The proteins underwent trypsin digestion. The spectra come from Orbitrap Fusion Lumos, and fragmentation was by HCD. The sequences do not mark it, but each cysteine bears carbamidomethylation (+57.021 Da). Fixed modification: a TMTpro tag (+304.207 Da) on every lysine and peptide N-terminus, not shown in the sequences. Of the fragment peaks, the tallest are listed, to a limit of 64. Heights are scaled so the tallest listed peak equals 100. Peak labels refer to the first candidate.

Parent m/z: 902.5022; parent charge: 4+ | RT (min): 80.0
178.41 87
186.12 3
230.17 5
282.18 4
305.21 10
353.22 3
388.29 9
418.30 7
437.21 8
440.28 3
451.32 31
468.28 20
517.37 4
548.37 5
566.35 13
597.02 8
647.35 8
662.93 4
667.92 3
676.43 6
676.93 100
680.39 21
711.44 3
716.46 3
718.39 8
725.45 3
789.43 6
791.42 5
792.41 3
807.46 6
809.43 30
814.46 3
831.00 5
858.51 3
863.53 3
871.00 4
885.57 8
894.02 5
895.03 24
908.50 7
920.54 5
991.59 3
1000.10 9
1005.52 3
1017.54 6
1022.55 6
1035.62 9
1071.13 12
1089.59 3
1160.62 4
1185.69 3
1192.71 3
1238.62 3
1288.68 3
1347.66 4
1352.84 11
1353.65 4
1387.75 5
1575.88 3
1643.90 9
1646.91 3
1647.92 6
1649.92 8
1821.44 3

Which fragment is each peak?
y1 +K (451.32), y2 +D (566.35), y3 +N (680.39), y4 +E (809.43), y5 +V (908.50), y6 +N (1022.55), y8 +SE (1238.62), y9 +D (1353.65), b1 +Y (468.28), b4 +PLE (807.46), b5 +I (920.54), b6 +K (1352.84), b6++ (676.93), b7++ +P (725.45), b9++ +PN (831.00), b10++ +Q (895.03), b12++ +PL (1000.10), b13++ +A (1035.62), b14++ +A (1071.13), y4-H2O (791.42), y4-NH3 (792.41), y6-NH3 (1005.52), b6-H2O++ (667.92), b12-NH3++ (991.59), a1 (440.28), internal-PLA (282.18), internal-PLAA (353.22), internal-PPNQ (437.21), internal-PPNQPL (647.35), internal-PLEIK (885.57), tag ion (305.21)

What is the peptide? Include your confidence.
YPLEIKPPNQPLAAIDSENVENDK
Conf.: firm
Also possible: -

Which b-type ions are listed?
b1, b4, b5, b6, b7, b9, b10, b12, b13 and b14.

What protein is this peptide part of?
Rab5 GDP/GTP exchange factor (RABGEF1, Q9UJ41), residues 456 to 479.